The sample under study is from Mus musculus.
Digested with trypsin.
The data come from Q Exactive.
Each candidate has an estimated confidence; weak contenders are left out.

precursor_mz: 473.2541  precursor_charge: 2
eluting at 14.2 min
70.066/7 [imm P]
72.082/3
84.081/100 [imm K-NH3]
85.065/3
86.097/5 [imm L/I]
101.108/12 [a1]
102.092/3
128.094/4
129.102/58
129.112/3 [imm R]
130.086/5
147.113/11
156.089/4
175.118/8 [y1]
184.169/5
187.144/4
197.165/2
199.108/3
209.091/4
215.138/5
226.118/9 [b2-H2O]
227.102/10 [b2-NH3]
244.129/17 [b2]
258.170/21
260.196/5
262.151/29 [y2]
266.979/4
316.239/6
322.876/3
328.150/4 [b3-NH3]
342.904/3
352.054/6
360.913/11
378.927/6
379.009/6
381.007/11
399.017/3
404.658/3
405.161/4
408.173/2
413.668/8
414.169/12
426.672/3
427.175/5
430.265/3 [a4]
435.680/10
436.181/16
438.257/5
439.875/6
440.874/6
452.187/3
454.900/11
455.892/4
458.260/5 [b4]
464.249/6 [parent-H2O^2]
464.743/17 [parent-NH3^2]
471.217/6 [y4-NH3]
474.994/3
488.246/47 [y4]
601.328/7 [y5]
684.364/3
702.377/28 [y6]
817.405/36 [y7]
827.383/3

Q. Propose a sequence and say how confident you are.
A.
1. KDTLPESR - firm